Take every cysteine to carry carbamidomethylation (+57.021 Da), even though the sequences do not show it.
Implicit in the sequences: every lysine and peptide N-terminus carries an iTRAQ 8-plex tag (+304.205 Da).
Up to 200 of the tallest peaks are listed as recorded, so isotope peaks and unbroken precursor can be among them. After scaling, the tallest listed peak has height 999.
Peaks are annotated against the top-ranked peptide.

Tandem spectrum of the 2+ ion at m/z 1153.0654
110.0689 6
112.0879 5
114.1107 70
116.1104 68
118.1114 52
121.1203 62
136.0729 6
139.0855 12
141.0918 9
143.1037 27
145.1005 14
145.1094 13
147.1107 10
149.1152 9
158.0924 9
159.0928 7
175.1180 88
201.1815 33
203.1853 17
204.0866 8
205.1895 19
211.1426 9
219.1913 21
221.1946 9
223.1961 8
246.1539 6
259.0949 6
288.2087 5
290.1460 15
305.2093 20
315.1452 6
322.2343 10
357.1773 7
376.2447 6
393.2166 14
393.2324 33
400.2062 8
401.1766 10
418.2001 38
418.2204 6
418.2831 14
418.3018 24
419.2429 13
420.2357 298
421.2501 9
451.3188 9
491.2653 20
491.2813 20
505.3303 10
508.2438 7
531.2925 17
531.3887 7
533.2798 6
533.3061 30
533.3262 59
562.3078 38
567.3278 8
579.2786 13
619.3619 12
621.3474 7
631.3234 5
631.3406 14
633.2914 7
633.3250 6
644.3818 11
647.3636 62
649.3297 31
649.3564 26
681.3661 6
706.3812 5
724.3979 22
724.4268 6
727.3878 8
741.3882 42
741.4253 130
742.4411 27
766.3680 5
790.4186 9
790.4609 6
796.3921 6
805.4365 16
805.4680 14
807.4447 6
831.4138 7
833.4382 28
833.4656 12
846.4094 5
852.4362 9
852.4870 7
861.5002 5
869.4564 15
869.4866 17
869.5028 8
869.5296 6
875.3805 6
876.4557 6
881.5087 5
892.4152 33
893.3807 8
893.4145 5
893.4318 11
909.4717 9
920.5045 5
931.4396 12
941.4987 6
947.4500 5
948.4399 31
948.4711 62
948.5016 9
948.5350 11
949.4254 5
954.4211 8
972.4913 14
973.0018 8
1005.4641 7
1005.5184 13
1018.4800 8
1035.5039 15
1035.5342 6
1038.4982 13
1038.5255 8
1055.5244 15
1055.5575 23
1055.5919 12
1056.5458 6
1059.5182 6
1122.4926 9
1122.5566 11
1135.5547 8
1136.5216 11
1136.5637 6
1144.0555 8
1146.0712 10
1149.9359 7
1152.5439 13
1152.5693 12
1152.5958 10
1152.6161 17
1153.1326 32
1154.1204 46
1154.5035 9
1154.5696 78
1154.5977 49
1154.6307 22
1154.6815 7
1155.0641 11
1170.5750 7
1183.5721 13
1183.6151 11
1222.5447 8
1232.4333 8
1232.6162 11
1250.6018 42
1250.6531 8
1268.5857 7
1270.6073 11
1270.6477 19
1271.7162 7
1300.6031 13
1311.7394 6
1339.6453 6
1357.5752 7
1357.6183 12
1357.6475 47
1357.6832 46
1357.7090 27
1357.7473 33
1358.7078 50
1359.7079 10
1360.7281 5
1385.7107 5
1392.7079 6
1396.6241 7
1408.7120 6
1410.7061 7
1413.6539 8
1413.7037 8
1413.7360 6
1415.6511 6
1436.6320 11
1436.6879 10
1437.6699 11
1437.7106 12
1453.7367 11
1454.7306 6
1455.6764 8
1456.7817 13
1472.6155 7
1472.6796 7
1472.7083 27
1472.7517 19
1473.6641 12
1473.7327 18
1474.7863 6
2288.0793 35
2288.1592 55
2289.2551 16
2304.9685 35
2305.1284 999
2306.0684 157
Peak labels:
| m/z | ion |
|---|---|
| 175.1180 | y1 |
| 290.1460 | y2 |
| 418.2001 | y3 |
| 531.2925 | y4 |
| 644.3818 | y5 |
| 741.4253 | y6 |
| 869.4866 | y7 |
| 1055.5575 | y8 |
| 1183.6151 | y9 |
| 1270.6477 | y10 |
| 1357.6832 | y11 |
| 1472.7083 | y12 |
| 420.2357 | b1 |
| 533.3262 | b2 |
| 647.3636 | b3 |
| 833.4382 | b4 |
| 948.4711 | b5 |
| 1035.5039 | b6 |
| 1122.5566 | b7 |
| 1250.6018 | b8 |
| 1436.6879 | b9 |
| 158.0924 | y1-NH3 |
| 401.1766 | y3-NH3 |
| 724.3979 | y6-NH3 |
| 1038.5255 | y8-NH3 |
| 1455.6764 | y12-NH3 |
| 931.4396 | b5-NH3 |
| 1018.4800 | b6-NH3 |
| 505.3303 | a2 |
| 619.3619 | a3 |
| 1144.0555 | p-H2O++ |
| 357.1773 | internal-IQD |
| 112.0879 | immonium R-NH3 |
| 159.0928 | immonium W |
| 305.2093 | cleaved tag |
| 114.1107 | reporter ion |
| 116.1104 | reporter ion |
| 118.1114 | reporter ion |
| 121.1203 | reporter ion |
Candidate: DINWDSSQWQPLIQDR - strong, 90%
Mods: only the fixed ones; Calculated mass: 2304.1442 Da; Mass error: -12.1 ppm; Matched intensity: 30%; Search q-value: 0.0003; Protein match: Upf1 domain-containing protein (UPF1, A0ABI8AFG5); Residues: 222-237; Precursor neutral mass: 2304.116 Da; Order taken from the database: none

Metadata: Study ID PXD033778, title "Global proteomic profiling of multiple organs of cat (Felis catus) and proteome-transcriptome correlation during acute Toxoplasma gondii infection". The specimen is from Felis catus. The sample: time: 7 days post-infection. The proteins had been digested by trypsin. Mass spectrometer: TripleTOF 5600.